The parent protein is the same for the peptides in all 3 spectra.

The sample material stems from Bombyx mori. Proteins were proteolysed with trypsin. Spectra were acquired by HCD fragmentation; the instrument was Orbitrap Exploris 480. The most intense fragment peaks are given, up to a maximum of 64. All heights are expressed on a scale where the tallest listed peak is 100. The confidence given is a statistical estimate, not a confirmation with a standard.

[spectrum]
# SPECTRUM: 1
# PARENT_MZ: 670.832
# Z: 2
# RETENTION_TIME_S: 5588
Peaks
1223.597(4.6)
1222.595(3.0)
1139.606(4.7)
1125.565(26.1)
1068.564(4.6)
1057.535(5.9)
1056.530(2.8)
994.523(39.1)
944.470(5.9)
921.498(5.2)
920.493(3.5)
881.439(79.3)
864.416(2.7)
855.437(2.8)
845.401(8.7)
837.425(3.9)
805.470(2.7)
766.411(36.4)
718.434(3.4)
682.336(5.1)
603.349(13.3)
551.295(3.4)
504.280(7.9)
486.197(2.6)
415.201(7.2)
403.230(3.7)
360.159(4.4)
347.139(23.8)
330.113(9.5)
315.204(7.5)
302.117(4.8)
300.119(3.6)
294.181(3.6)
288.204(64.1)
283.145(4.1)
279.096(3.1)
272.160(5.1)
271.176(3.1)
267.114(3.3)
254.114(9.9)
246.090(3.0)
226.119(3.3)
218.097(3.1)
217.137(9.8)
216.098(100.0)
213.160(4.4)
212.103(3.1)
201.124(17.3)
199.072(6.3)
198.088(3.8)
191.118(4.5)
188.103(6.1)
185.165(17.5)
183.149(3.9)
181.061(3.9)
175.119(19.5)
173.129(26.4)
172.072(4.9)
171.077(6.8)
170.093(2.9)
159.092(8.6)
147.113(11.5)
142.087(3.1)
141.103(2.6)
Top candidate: TNMIDYVTDIR (prob. 0.99)
Assignments: 173.129 [int VT-CO] | 175.119 [y1] | 188.103 [a2] | 198.088 [b2-H2O] | 199.072 [b2-NH3] | 201.124 [int VT] | 216.098 [b2] | 218.097 [int NM-CO] | 246.090 [int NM] | 271.176 [y2-NH3] | 279.096 [int DY] | 288.204 [y2] | 330.113 [b3-NH3] | 347.139 [b3] | 360.159 [int MID] | 403.230 [y3] | 504.280 [y4] | 603.349 [y5] | 766.411 [y6] | 864.416 [y7-NH3] | 881.439 [y7] | 994.523 [y8] | 1125.565 [y9]

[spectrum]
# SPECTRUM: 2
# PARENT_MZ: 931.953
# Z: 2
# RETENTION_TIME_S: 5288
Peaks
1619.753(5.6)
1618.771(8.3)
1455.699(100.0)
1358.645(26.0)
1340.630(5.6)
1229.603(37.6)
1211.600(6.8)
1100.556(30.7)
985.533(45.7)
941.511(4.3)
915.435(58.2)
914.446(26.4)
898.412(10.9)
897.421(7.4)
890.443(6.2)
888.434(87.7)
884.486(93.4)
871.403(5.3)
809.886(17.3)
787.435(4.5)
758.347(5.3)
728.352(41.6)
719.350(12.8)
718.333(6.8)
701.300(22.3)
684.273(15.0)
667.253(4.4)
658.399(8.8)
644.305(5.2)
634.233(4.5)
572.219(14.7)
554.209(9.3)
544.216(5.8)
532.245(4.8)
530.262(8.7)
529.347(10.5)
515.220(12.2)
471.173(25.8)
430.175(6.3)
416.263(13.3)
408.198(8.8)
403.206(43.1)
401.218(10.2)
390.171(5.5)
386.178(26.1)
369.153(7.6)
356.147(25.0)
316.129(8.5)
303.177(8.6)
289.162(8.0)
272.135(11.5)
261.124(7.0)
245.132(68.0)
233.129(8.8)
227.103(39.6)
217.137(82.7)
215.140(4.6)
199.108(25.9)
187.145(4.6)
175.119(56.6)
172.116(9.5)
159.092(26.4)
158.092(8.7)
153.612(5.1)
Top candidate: MLYPEEDTPEEIIQR (prob. 0.90)
Assignments: 158.092 [y1-NH3] | 175.119 [y1] | 199.108 [int TP] | 217.137 [a2] | 227.103 [int PE] | 233.129 [int YP-CO] | 245.132 [b2] | 261.124 [int YP] | 303.177 [y2] | 356.147 [int PEE] | 408.198 [b3] | 416.263 [y3] | 471.173 [int PEED] | 529.347 [y4] | 572.219 [int PEEDT] | 719.350 [y12-H2O^2] | 728.352 [y12^2] | 787.435 [y6] | 809.886 [y13^2] | 884.486 [y7] | 985.533 [y8] | 1100.556 [y9] | 1211.600 [y10-H2O] | 1229.603 [y10] | 1340.630 [y11-H2O] | 1358.645 [y11] | 1455.699 [y12] | 1618.771 [y13]

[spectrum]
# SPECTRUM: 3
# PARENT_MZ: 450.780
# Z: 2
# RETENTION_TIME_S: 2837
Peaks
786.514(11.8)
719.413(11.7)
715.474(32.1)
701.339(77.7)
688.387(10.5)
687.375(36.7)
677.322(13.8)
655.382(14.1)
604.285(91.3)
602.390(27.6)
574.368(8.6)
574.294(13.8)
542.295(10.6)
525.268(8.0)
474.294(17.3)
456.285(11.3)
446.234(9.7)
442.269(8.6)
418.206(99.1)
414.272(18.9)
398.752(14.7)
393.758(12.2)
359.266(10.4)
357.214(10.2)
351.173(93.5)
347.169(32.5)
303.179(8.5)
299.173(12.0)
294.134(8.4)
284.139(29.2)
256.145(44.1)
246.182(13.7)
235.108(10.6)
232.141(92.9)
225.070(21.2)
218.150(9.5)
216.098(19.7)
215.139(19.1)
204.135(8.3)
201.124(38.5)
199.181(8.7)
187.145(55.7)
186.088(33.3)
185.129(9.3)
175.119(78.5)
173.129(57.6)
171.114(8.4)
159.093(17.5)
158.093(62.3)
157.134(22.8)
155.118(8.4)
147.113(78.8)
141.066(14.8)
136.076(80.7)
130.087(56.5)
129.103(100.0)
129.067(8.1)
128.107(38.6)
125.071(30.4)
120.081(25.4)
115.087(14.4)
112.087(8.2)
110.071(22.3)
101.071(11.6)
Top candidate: NALKDLVK (prob. 0.99)
Assignments: 129.103 [y1-H2O] | 130.087 [y1-NH3] | 147.113 [y1] | 158.093 [a2] | 186.088 [b2] | 246.182 [y2] | 299.173 [b3] | 357.214 [int LKD] | 359.266 [y3] | 393.758 [y7^2] | 442.269 [precursor-NH3^2] | 456.285 [y4-H2O] | 474.294 [y4] | 525.268 [b5-NH3] | 542.295 [b5] | 602.390 [y5] | 655.382 [b6] | 715.474 [y6] | 786.514 [y7]

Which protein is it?
Eukaryotic translation initiation factor 3 subunit E (eIF3-S6, Q2F5R8).

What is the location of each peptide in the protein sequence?
TNMIDYVTDIR (50-60), MLYPEEDTPEEIIQR (62-76), NALKDLVK (277-284).

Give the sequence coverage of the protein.
The covered part amounts to 34 of 445 residues (8%).